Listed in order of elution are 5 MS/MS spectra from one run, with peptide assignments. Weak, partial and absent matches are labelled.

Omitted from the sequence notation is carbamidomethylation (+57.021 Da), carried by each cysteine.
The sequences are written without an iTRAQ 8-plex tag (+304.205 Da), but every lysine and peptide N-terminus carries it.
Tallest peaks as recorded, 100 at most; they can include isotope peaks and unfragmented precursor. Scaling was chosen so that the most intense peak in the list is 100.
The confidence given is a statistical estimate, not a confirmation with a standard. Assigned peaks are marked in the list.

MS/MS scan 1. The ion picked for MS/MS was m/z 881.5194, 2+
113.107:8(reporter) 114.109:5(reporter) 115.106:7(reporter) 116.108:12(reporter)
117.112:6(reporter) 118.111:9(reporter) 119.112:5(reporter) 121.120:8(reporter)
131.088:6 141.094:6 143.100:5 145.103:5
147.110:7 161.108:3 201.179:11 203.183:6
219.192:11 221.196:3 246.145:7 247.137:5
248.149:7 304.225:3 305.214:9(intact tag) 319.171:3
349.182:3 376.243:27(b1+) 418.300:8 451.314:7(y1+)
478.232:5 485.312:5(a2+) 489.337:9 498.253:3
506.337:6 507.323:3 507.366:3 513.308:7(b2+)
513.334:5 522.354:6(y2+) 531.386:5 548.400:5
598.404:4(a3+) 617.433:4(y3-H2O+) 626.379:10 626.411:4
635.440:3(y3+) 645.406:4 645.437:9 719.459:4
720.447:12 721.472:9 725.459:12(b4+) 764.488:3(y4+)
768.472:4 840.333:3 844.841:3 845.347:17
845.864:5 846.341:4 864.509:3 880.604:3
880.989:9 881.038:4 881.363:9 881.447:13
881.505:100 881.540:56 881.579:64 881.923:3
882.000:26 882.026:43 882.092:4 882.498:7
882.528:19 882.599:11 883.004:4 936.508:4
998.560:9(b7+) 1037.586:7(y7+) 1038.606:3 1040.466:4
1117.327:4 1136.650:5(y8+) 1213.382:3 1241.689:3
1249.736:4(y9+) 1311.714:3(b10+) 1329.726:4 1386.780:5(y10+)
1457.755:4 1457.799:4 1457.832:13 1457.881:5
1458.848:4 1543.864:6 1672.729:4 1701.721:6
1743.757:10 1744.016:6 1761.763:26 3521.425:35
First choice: AHLVTGDELAK (99%)
Observed mass: 1761.024 Da

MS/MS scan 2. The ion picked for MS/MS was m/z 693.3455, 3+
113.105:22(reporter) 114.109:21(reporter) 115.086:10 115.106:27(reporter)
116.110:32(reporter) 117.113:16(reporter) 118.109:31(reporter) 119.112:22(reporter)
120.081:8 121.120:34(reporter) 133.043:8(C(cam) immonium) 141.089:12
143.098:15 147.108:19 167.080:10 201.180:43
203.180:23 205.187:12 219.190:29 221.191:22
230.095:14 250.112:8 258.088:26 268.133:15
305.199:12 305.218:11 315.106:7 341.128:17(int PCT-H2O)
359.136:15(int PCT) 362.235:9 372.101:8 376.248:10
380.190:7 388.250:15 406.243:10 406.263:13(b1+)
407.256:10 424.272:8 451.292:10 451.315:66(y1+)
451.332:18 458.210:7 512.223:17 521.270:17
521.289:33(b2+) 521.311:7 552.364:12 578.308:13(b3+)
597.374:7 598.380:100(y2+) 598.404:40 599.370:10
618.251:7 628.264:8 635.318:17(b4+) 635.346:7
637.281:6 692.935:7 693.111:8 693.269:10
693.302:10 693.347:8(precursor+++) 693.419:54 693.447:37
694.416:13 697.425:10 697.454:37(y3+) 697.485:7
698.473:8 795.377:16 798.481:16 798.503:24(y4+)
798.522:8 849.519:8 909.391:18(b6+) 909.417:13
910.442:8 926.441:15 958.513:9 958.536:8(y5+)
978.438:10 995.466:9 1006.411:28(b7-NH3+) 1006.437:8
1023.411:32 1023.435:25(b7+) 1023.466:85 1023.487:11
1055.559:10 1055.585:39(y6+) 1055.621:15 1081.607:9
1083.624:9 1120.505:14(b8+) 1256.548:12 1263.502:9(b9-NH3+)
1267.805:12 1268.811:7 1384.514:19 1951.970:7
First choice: TN(deam)GGCNNPCTVFK (99%)
Observed mass: 2077.015 Da

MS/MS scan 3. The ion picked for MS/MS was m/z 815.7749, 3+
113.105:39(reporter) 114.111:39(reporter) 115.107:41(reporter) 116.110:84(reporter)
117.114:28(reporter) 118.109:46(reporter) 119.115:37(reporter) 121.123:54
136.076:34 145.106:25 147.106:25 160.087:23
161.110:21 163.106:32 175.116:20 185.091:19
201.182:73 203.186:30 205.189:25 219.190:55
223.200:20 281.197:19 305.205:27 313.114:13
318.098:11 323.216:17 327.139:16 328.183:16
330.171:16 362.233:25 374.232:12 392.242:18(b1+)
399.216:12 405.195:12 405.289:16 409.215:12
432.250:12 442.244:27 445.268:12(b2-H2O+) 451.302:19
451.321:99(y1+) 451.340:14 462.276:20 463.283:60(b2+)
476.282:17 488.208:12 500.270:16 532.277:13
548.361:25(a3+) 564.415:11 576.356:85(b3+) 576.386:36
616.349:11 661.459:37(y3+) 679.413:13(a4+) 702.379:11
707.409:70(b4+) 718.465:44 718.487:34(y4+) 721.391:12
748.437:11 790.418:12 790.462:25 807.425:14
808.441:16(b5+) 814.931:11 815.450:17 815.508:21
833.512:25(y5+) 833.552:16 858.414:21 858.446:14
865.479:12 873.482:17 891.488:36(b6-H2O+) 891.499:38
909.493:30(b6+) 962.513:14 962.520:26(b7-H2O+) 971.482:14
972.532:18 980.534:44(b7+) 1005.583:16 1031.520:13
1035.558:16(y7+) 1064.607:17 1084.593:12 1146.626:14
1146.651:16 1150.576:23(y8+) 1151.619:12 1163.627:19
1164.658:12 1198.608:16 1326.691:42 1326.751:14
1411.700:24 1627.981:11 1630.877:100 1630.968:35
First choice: SAIMTTATTLDN(deam)SN(deam)GPIK (95%)
Observed mass: 2444.303 Da

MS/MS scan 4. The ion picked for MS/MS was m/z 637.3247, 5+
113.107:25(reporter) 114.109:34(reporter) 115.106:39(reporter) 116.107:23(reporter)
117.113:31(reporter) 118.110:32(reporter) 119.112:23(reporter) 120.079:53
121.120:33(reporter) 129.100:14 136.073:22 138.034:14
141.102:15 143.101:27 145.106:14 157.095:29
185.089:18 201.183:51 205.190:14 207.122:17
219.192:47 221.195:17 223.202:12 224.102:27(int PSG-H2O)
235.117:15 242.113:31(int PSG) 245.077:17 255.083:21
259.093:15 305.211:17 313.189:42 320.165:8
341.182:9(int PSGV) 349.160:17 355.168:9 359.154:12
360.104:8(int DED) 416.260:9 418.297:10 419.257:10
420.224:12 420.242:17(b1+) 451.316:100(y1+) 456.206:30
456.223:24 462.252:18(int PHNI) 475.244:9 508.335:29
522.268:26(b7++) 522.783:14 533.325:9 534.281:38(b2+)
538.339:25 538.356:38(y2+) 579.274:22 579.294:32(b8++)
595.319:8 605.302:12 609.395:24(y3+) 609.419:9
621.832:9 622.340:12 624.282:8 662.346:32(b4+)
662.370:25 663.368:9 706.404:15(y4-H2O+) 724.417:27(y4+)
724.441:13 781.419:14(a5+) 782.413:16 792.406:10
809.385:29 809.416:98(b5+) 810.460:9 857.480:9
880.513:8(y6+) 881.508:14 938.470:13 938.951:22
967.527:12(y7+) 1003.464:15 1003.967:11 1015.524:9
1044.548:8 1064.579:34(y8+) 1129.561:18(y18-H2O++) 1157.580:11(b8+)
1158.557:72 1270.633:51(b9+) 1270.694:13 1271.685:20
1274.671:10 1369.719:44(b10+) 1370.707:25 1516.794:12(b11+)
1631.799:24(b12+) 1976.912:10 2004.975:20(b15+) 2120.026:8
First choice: N(deam)NAGFPHNIVFDEDEIPSGVDASK isolated at M+1 (80%); alternatively N(deam)NAGFPHN(deam)IVFDEDEIPSGVDASK (10%)
Either deamidation, or the instrument picked a heavier isotope.
Observed mass: 3181.587 Da (M+1 peak)

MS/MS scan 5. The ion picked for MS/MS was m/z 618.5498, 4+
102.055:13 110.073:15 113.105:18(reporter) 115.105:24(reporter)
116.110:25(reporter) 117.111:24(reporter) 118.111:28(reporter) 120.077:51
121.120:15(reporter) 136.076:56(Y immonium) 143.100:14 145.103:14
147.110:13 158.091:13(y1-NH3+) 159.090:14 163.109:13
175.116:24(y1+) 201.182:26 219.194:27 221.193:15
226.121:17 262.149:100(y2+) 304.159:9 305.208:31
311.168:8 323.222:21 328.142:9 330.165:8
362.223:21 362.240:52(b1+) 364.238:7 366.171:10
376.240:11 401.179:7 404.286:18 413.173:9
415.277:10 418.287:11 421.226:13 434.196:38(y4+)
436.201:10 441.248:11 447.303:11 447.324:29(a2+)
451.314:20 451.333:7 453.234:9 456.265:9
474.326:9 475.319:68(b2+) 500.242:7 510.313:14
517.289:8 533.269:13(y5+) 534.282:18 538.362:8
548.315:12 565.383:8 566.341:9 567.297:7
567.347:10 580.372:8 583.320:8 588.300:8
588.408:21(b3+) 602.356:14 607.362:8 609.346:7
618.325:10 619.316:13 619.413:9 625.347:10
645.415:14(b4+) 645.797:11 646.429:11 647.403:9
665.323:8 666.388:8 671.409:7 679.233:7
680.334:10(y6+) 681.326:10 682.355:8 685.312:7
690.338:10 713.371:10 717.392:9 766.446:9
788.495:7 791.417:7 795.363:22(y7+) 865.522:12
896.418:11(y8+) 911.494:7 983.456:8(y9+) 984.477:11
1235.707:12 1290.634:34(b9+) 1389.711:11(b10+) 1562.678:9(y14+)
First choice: GILGYTEDDVVSTDFVGDSR plus a sodium ion in place of a proton (+21.982 Da), site not determined (90%)
Observed mass: 2470.170 Da

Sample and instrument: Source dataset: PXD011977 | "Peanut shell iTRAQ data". The sample is from Arachis hypogaea. Proteomic identification and quantitation of peanut shells under different treatment conditions. Samples were iTRAQ-labelled, pooled into two multiplexed sets, and each set was separated into high-pH reversed-phase fractions analysed by LC-MS/MS. Sample details: run type: fraction series; material: shell; extract: high-pH reversed-phase peptide fraction; itraq channels: mixed treatment conditions. Peptides were generated by digestion with trypsin. Acquisition instrument: TripleTOF 5600.